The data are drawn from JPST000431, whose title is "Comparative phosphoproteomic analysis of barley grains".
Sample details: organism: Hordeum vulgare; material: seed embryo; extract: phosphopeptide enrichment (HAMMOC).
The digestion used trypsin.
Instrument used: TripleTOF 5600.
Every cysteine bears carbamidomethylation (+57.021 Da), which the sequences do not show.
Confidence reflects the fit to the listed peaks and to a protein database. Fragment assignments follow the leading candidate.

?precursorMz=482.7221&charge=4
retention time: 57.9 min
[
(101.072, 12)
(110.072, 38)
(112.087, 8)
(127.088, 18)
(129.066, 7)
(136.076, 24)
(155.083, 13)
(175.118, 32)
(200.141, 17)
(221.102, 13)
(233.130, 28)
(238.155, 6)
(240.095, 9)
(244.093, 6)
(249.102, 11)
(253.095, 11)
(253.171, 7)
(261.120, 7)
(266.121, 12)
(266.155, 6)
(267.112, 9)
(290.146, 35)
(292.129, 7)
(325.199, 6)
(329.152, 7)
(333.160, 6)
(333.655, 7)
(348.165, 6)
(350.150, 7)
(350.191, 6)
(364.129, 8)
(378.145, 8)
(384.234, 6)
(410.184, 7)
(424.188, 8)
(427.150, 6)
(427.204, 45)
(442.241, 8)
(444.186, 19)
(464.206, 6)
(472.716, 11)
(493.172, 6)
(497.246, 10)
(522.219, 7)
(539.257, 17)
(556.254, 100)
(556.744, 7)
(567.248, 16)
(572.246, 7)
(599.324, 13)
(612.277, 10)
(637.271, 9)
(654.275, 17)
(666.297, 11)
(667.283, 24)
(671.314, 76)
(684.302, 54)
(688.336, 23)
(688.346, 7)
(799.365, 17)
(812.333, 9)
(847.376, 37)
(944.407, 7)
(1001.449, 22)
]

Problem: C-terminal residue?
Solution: Arginine [R].

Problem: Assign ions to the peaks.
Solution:
- Q immonium, 101.07
- H immonium, 110.07
- R-NH3 immonium, 112.09
- int(GP-CO), 127.09
- Y immonium, 136.08
- int(GP), 155.08
- y1, 175.12
- a2, 200.14
- int(DQ), 244.09
- int(HD), 253.10
- y2, 290.15
- int(YQ), 292.13
- y5-H2O 2+, 333.66
- b3, 384.23
- y3-NH3, 410.18
- y6 2+, 424.19
- y3, 427.20
- int(LRGD), 442.24
- int(RGDD), 444.19
- y7-NH3 2+, 464.21
- y7 2+, 472.72
- b5-NH3, 539.26
- y4, 556.25
- y9-NH3 2+, 556.74
- b6-NH3, 654.28
- y5-H2O, 666.30
- y5-NH3, 667.28
- b6, 671.31
- y5, 684.30
- b7, 799.37
- y6, 847.38
- y7, 944.41
- y8, 1001.45

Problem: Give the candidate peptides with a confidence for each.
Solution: NLRGDDQQGPYQEHDR
Conf.: 99%